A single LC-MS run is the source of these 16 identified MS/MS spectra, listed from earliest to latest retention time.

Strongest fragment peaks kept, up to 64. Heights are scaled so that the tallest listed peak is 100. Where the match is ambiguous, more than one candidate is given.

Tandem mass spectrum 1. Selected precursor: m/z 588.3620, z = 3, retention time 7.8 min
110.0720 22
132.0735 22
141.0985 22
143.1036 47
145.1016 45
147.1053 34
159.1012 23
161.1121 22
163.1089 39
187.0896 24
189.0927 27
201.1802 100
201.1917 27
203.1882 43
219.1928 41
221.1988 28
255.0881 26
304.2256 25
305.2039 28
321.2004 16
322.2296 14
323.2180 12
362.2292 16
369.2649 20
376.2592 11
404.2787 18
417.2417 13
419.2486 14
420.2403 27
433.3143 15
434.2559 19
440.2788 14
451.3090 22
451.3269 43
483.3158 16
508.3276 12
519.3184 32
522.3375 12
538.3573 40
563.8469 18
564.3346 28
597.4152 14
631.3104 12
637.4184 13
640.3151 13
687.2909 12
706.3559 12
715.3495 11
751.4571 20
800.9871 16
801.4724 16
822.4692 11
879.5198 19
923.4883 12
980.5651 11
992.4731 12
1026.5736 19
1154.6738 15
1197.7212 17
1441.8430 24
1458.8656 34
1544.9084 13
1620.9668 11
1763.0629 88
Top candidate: (itraq8)-K(itraq8)FQNVSK(itraq8) (90%)
Molecular formula: C59[13C]21H135N20[15N]3O20 | Calculated monoisotopic mass: 1762.0869 Da | Mass error: -12.9 ppm | Backbone bonds with an ion: 6 of 6 | Observed mass: 1762.064 Da
Peak labels: 451.3269 y1 +K(itraq8), 538.3573 y2 +S, 637.4184 y3 +V, 751.4571 y4 +N, 879.5198 y5 +Q, 1026.5736 y6 +F, 369.2649 b1²⁺ +(itraq8)-K(itraq8), 563.8469 b4²⁺ +FQN

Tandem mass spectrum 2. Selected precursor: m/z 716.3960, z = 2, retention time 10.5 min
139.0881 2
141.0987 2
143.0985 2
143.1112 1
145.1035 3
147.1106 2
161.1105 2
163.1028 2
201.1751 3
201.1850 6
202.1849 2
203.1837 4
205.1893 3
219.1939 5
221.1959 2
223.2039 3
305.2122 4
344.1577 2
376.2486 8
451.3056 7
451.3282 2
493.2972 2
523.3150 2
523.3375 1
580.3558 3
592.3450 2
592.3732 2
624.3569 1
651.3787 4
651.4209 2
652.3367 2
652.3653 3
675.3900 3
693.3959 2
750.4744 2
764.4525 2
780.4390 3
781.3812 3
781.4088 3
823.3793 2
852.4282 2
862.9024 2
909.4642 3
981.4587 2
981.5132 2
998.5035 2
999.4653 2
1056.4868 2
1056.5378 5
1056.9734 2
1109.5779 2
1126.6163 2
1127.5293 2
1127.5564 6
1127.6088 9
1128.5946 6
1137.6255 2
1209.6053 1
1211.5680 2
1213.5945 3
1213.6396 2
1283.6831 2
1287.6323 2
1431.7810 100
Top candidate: (itraq8)-AFEEAEK(itraq8) (85%)
Molecular formula: C50[13C]14H102N14[15N]2O20 | Calculated monoisotopic mass: 1430.7867 Da | Mass error: -6.4 ppm | Backbone bonds with an ion: 5 of 6 | Observed mass: 1430.777 Da
Peak labels: 580.3558 y2 +EK(itraq8), 780.4390 y4 +EA, 1056.5378 y6 +FE, 376.2486 b1 +(itraq8)-A, 523.3150 b2 +F, 652.3653 b3 +E, 781.4088 b4 +E, 852.4282 b5 +A, 624.3569 a3, 1431.7810 prec, 305.2122 intact tag

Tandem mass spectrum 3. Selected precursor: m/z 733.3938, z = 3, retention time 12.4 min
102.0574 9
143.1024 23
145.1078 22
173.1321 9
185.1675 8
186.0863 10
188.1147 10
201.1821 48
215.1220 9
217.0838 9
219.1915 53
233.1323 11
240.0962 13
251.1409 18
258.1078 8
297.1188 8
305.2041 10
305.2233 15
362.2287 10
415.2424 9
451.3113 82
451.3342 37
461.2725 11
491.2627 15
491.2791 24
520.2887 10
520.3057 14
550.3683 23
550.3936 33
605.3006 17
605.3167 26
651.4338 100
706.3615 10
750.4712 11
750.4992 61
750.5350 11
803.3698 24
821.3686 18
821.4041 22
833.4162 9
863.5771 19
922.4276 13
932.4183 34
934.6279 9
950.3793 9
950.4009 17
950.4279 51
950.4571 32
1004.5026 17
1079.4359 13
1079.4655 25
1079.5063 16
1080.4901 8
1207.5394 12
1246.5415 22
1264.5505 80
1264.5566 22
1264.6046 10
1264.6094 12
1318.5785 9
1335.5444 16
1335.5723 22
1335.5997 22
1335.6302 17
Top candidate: (itraq8)-GENESEEQGAIVTVK(itraq8) (99%)
Molecular formula: C79[13C]14H156N24[15N]2O34 | Calculated monoisotopic mass: 2197.1688 Da | Mass error: -4.2 ppm | Backbone bonds with an ion: 13 of 14 | Observed mass: 2197.160 Da
Peak labels: 451.3113 y1 +K(itraq8), 550.3936 y2 +V, 651.4338 y3 +T, 750.4992 y4 +V, 863.5771 y5 +I, 934.6279 y6 +A, 362.2287 b1 +(itraq8)-G, 491.2791 b2 +E, 605.3167 b3 +N, 821.4041 b5 +ES, 950.4279 b6 +E, 1079.4655 b7 +E, 1207.5394 b8 +Q, 1264.5566 b9 +G, 1335.5997 b10 +A, 803.3698 b5-H2O, 932.4183 b6-H2O, 1246.5415 b9-H2O, 1318.5785 b10-NH3, 186.0863 internal QG, 240.0962 internal EQ-H2O, 258.1078 internal EQ

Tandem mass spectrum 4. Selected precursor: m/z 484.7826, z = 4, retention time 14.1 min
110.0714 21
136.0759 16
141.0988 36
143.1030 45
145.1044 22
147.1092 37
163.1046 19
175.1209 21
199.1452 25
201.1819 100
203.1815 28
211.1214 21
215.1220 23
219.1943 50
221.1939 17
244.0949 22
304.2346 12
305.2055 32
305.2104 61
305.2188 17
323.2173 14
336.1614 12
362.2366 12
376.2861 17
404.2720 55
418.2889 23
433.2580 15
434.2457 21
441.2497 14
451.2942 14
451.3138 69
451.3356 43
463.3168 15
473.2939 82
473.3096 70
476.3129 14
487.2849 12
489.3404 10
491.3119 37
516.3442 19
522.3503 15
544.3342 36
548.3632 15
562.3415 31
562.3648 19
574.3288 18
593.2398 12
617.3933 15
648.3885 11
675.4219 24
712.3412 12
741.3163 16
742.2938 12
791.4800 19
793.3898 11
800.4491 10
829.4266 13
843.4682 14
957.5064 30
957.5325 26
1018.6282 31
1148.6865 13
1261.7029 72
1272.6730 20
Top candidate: (itraq8)-VSALNEARPGSVK(itraq8) (99%)
Molecular formula: C70[13C]14H146N24[15N]2O25 | Calculated monoisotopic mass: 1935.1363 Da | Mass error: -18.0 ppm | Backbone bonds with an ion: 8 of 12 | Observed mass: 1935.101 Da
Peak labels: 451.3138 y1 +K(itraq8), 791.4800 y5, 1018.6282 y7 +AR, 574.3288 y8²⁺ +E, 1261.7029 y9 +N, 404.2720 b1 +(itraq8)-V, 491.3119 b2 +S, 562.3415 b3 +A, 675.4219 b4 +L, 473.3096 b2-H2O, 544.3342 b3-H2O, 376.2861 a1, 463.3168 a2, 305.2104 intact tag

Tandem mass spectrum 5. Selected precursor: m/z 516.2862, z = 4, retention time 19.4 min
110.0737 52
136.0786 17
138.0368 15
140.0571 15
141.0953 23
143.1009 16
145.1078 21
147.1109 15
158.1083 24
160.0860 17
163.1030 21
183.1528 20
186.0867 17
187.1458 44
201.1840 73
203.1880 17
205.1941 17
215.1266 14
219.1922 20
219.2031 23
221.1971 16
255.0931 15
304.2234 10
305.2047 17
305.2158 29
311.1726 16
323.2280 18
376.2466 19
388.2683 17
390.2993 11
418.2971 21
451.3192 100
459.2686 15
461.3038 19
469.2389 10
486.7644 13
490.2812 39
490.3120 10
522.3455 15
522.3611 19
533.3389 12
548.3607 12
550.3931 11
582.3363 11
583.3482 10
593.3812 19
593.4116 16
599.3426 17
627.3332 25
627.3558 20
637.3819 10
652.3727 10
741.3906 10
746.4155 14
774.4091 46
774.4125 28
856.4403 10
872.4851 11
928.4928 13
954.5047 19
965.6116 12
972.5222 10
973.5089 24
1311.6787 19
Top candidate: (itraq8)-ANHFPTPLEVSNK(itraq8) (95%)
Molecular formula: C79[13C]14H148N24[15N]2O26 | Calculated monoisotopic mass: 2061.1468 Da | Mass error: -15.1 ppm | Backbone bonds with an ion: 6 of 12 | Observed mass: 2061.116 Da
Peak labels: 451.3192 y1 +K(itraq8), 376.2466 b1 +(itraq8)-A, 627.3558 b3 +NH, 774.4125 b4 +F, 972.5222 b6 +PT, 486.7644 b6²⁺, 1311.6787 b9 +PLE, 954.5047 b6-H2O, 110.0737 H immonium, 305.2158 intact tag

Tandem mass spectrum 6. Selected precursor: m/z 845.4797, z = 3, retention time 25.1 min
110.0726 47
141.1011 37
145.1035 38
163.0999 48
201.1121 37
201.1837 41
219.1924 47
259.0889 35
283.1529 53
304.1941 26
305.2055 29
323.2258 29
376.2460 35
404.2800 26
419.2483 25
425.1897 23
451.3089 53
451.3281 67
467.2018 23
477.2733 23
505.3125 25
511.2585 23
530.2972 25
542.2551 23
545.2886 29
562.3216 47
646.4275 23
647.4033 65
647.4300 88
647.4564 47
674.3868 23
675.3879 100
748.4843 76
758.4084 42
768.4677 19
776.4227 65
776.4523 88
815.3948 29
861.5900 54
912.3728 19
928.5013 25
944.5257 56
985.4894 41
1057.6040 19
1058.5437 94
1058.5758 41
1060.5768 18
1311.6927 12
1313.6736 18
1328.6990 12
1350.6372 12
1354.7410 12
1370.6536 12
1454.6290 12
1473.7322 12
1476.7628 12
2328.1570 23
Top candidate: (itraq8)-AEGITPANPSSGSSLITPVK(itraq8) (90%)
Molecular formula: C97[13C]14H188N28[15N]2O36 | Calculated monoisotopic mass: 2533.4213 Da | Mass error: -1.6 ppm | Backbone bonds with an ion: 10 of 19 | Observed mass: 2533.417 Da
Peak labels: 451.3089 y1 +K(itraq8), 647.4300 y3 +PV, 748.4843 y4 +T, 376.2460 b1 +(itraq8)-A, 562.3216 b3 +EG, 675.3879 b4 +I, 776.4523 b5 +T, 944.5257 b7 +PA, 1058.5758 b8 +N, 1473.7322 b13, 1311.6927 b11-H2O

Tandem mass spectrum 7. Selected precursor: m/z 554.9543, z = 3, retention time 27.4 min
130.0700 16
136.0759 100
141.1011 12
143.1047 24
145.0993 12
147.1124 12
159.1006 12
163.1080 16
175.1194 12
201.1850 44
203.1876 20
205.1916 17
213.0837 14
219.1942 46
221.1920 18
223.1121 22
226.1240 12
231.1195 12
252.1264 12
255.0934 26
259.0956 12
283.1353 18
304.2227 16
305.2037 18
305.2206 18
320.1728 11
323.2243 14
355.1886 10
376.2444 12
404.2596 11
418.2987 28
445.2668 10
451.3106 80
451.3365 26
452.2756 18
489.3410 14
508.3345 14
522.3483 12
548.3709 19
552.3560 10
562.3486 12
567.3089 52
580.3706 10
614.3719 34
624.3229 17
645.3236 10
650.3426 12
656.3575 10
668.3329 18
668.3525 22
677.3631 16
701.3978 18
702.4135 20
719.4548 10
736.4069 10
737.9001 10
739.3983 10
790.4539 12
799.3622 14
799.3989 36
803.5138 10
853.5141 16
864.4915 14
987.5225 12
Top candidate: (itraq8)-FDTMYSYK(itraq8) (99%)
Molecular formula: C63[13C]14H115N15[15N]2O21S | Calculated monoisotopic mass: 1661.8585 Da | Mass error: -10.4 ppm | Backbone bonds with an ion: 6 of 7 | Observed mass: 1661.841 Da
Peak labels: 451.3106 y1 +K(itraq8), 614.3719 y2 +Y, 864.4915 y4 +YS, 452.2756 b1 +(itraq8)-F, 567.3089 b2 +D, 668.3525 b3 +T, 799.3989 b4 +M, 650.3426 b3-H2O, 136.0759 Y immonium

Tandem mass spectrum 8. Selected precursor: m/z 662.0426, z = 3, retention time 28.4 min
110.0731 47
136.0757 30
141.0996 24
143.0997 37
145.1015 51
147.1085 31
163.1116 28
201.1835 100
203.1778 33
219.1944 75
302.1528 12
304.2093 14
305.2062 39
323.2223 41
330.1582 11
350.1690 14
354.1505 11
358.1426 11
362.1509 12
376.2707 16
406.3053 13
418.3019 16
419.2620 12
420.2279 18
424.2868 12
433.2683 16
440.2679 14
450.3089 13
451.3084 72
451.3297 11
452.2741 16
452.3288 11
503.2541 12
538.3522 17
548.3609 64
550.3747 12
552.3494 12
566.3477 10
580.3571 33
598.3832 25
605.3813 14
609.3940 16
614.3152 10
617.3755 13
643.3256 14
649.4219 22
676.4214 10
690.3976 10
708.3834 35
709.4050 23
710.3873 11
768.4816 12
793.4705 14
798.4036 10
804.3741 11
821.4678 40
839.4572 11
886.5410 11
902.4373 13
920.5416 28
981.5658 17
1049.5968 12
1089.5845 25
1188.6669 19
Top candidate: (itraq8)-FQQLVGEGTATPK(itraq8) (90%)
Molecular formula: C75[13C]14H146N22[15N]2O26 | Calculated monoisotopic mass: 1983.1250 Da | Mass error: -9.6 ppm | Backbone bonds with an ion: 6 of 12 | Observed mass: 1983.106 Da
Peak labels: 451.3084 y1 +K(itraq8), 548.3609 y2 +P, 452.2741 b1 +(itraq8)-F, 708.3834 b3 +QQ, 821.4678 b4 +L, 920.5416 b5 +V, 1089.5845 b7-NH3, 424.2868 a1, 793.4705 a4, 305.2062 intact tag

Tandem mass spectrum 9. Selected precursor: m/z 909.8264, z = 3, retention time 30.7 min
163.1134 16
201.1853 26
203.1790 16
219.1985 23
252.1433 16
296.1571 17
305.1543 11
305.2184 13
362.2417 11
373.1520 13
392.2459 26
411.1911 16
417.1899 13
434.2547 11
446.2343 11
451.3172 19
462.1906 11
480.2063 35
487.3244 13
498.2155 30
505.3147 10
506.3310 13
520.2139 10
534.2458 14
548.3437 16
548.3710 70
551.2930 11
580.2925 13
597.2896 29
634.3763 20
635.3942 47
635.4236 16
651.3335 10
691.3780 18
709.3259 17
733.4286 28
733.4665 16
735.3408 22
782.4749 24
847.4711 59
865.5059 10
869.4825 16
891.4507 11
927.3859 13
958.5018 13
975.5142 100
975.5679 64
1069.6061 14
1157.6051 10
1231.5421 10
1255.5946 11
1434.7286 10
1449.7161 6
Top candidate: (itraq8)-SIEVNQPPTDSVSSLSFSPK(itraq8) (90%)
Molecular formula: C106[13C]14H195N29[15N]2O40 | Calculated monoisotopic mass: 2726.4588 Da | Mass error: -0.5 ppm | Backbone bonds with an ion: 9 of 19 | Observed mass: 2726.457 Da
Peak labels: 451.3172 y1 +K(itraq8), 548.3710 y2 +P, 635.3942 y3 +S, 782.4749 y4 +F, 1069.6061 y7 +SLS, 392.2459 b1 +(itraq8)-S, 634.3763 b3 +IE, 733.4286 b4 +V, 847.4711 b5 +N, 487.3244 b2-H2O, 958.5018 b6-NH3, 296.1571 internal PPT, 498.2155 internal PPTDS, 597.2896 internal PPTDSV

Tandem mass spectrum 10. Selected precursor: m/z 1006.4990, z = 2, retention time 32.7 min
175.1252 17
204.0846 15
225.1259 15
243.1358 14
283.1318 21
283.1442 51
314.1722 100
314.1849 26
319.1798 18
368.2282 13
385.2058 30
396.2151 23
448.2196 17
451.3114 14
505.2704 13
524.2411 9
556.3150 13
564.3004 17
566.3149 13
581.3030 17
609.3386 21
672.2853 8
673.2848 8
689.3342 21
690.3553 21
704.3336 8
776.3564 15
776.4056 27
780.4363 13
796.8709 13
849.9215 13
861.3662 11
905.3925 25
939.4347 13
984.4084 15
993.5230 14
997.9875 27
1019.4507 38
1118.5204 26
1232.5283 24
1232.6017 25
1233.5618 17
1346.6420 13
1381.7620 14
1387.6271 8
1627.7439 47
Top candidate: (ac)-SIAAPGQLNVNESPSWGSR (90%)
Molecular formula: C86H134N26O30 | Calculated monoisotopic mass: 2010.9759 Da | Mass error: +3.7 ppm | Backbone bonds with an ion: 8 of 18 | Observed mass: 2010.983 Da
Peak labels: 689.3342 y6, 776.3564 y7 +S, 1019.4507 y9 +NE, 1118.5204 y10 +V, 849.9215 y16²⁺, 243.1358 b2 +(ac)-SI, 314.1722 b3 +A, 385.2058 b4 +A, 780.4363 b8, 993.5230 b10 +NV, 225.1259 b2-H2O, 997.9875 prec-NH3²⁺

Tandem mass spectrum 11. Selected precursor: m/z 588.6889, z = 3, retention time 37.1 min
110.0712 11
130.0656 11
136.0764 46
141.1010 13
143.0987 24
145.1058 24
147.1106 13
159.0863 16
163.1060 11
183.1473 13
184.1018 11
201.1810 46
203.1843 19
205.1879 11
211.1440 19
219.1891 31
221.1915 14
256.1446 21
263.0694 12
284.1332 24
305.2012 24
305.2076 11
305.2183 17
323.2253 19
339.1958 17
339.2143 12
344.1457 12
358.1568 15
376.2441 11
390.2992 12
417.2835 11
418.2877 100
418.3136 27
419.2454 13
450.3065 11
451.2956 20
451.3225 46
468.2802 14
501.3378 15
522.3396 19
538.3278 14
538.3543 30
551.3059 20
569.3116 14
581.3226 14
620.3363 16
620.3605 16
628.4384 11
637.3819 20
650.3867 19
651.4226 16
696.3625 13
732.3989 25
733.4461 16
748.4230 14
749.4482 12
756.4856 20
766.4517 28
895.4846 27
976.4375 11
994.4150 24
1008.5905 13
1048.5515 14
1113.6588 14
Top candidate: (itraq8)-IPLQIEDLSK(itraq8) (98%)
Molecular formula: C66[13C]14H138N18[15N]2O23 | Calculated monoisotopic mass: 1763.0654 Da | Mass error: -11.6 ppm | Backbone bonds with an ion: 6 of 9 | Observed mass: 1763.045 Da
Peak labels: 451.3225 y1 +K(itraq8), 538.3543 y2 +S, 651.4226 y3 +L, 766.4517 y4 +D, 1008.5905 y6 +IE, 628.4384 b3 +(itraq8)-IPL, 756.4856 b4 +Q, 1113.6588 b7 +IED, 749.4482 y4-NH3, 390.2992 a1

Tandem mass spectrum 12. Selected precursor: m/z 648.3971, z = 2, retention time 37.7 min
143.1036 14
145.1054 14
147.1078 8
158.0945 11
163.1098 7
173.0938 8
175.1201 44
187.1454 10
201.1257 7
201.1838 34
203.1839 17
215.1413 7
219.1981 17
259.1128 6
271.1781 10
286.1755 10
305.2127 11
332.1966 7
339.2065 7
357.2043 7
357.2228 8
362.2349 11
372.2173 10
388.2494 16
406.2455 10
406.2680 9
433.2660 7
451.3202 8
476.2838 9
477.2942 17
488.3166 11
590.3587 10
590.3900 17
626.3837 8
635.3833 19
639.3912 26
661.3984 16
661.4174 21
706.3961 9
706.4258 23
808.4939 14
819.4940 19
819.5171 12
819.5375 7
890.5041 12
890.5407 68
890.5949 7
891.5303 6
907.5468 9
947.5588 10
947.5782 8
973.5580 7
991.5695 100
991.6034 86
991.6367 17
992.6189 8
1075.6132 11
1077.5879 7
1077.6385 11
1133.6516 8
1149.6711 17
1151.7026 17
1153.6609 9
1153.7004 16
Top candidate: (itraq8)-TALAFVTLR (99%)
Molecular formula: C53[13C]7H102N15[15N]O15 | Calculated monoisotopic mass: 1294.7916 Da | Mass error: -9.2 ppm | Backbone bonds with an ion: 7 of 8 | Observed mass: 1294.780 Da
Peak labels: 175.1201 y1 +R, 488.3166 y4 +VTL, 635.3833 y5 +F, 706.4258 y6 +A, 819.5171 y7 +L, 890.5407 y8 +A, 406.2680 b1 +(itraq8)-T, 477.2942 b2 +A, 590.3900 b3 +L, 661.4174 b4 +A, 808.4939 b5 +F, 907.5468 b6 +V, 158.0945 y1-NH3, 271.1781 y2-NH3, 372.2173 y3-NH3, 639.3912 prec-H2O²⁺, 332.1966 internal LAF, 305.2127 intact tag

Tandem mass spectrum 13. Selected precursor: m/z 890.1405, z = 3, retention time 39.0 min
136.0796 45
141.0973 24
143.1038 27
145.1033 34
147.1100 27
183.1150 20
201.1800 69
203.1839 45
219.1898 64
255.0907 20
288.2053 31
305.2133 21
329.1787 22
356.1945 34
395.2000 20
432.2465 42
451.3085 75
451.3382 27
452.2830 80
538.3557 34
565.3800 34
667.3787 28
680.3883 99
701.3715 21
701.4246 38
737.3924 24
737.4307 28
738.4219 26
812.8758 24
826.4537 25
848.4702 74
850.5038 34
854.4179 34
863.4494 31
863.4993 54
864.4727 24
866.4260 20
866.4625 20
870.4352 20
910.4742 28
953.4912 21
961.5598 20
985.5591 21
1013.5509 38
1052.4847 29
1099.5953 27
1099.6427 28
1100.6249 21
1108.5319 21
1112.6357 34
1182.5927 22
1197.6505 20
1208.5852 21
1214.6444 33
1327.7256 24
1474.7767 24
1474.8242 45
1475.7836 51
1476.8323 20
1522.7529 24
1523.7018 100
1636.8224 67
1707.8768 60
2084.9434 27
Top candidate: (itraq8)-DRFTEAPSAEDLALFYSK(itraq8) (90%)
Molecular formula: C107[13C]14H186N28[15N]2O37 | Calculated monoisotopic mass: 2667.4006 Da | Mass error: -0.3 ppm | Backbone bonds with an ion: 8 of 17 | Observed mass: 2667.400 Da
Peak labels: 451.3085 y1 +K(itraq8), 538.3557 y2 +S, 701.4246 y3 +Y, 848.4702 y4 +F, 961.5598 y5 +L, 953.4912 b5, 1523.7018 b11, 1636.8224 b12 +L, 1707.8768 b13 +A, 854.4179 b13²⁺, 305.2133 intact tag

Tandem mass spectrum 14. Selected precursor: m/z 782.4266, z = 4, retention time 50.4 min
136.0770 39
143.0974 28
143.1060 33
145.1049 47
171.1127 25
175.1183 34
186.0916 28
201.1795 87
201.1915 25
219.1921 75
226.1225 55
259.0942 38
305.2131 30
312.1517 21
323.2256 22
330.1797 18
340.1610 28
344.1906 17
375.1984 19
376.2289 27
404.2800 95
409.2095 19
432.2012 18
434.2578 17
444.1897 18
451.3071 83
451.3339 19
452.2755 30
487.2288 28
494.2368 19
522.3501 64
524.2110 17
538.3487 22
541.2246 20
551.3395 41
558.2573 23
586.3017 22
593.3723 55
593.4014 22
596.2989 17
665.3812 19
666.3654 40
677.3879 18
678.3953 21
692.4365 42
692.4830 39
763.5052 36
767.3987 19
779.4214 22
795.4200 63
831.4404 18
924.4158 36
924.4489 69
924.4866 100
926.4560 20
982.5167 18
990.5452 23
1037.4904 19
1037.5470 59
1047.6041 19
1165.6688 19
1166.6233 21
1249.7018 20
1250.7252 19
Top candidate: (itraq8)-VFDEELQEGQSLVVPQNFAVAAK(itraq8) (90%)
Molecular formula: C127[13C]14H224N34[15N]2O43 | Calculated monoisotopic mass: 3125.6858 Da | Mass error: -2.7 ppm | Backbone bonds with an ion: 11 of 22 | Observed mass: 3125.677 Da
Peak labels: 451.3071 y1 +K(itraq8), 522.3501 y2 +A, 593.4014 y3 +A, 763.5052 y5 +AV, 1249.7018 y9, 1166.6233 y19²⁺, 404.2800 b1 +(itraq8)-V, 551.3395 b2 +F, 666.3654 b3 +D, 795.4200 b4 +E, 924.4489 b5 +E, 1037.5470 b6 +L, 340.1610 internal PQN, 487.2288 internal PQNF, 558.2573 internal PQNFA

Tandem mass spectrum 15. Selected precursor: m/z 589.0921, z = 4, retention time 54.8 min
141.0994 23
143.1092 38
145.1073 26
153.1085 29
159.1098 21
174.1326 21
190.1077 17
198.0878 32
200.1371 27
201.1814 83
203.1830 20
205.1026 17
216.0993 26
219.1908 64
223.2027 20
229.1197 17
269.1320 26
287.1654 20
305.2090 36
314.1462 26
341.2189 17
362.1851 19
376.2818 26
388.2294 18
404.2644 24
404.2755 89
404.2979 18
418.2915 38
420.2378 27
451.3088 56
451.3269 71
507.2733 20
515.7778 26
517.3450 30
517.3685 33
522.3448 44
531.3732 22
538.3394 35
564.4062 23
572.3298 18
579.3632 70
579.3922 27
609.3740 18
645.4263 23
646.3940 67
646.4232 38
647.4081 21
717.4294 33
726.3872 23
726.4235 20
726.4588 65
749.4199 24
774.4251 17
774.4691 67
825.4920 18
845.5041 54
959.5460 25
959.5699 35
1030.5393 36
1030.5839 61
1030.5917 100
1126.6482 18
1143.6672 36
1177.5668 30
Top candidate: (itraq8)-VIEAGANALVAGSAVFGAK(itraq8) (99%)
Molecular formula: C92[13C]14H177N27[15N]2O30 | Calculated monoisotopic mass: 2352.3627 Da | Mass error: -9.9 ppm | Backbone bonds with an ion: 9 of 18 | Observed mass: 2352.339 Da
Peak labels: 451.3269 y1 +K(itraq8), 726.4588 y4 +FGA, 404.2755 b1 +(itraq8)-V, 517.3685 b2 +I, 774.4691 b5 +EAG, 845.5041 b6 +A, 959.5460 b7 +N, 1030.5839 b8 +A, 1143.6672 b9 +L, 1126.6482 b9-NH3, 376.2818 a1, 198.0878 internal AGS-H2O, 216.0993 internal AGS, 314.1462 internal AGAN, 341.2189 internal LVAG

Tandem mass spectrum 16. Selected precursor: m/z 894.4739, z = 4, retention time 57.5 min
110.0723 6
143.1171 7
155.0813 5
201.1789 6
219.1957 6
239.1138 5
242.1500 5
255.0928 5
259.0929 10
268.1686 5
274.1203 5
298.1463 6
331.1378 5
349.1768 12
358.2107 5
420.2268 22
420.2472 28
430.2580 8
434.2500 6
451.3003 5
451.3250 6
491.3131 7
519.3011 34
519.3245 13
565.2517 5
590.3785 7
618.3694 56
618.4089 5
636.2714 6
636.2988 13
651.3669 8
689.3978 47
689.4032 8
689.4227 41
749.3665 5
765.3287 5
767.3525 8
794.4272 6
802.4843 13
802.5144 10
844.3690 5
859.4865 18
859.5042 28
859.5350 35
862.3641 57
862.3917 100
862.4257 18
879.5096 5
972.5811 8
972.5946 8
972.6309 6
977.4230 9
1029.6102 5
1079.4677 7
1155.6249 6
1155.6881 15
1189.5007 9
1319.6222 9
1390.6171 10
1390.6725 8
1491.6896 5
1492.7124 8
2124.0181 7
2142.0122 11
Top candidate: (itraq8)-DVVAIGIGGSFLGPLFVHTALQTDPEASESSR (99%)
Molecular formula: C152[13C]7H252N41[15N]O51 | Calculated monoisotopic mass: 3573.8622 Da | Mass error: +1.2 ppm | Backbone bonds with an ion: 18 of 31 | Observed mass: 3573.866 Da
Peak labels: 349.1768 y3 +SSR, 565.2517 y5 +SE, 636.2988 y6 +A, 765.3287 y7 +E, 862.3917 y8 +P, 977.4230 y9 +D, 1319.6222 y12 +LQT, 1390.6171 y13 +A, 1491.6896 y14 +T, 2142.0122 y20, 420.2472 b1 +(itraq8)-D, 519.3011 b2 +V, 618.3694 b3 +V, 689.4227 b4 +A, 802.4843 b5 +I, 859.5042 b6 +G, 972.5946 b7 +I, 1029.6102 b8 +G, 274.1203 y5-H2O²⁺, 844.3690 y8-H2O, 1189.5007 y11-NH3, 2124.0181 y20-H2O, 1155.6881 b10-H2O, 491.3131 a2, 590.3785 a3, 155.0813 internal GP, 358.2107 internal PLF, 110.0723 H immonium

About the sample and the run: The sample material stems from Arachis hypogaea. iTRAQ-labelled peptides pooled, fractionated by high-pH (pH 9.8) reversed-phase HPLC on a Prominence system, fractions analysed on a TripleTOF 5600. Recorded for this sample: run type: fraction series; material: shell; extract: high-pH reversed-phase peptide fraction; itraq channels: mixed treatment conditions. Digestion: trypsin. The mass spectrometer used for acquisition was TripleTOF 5600.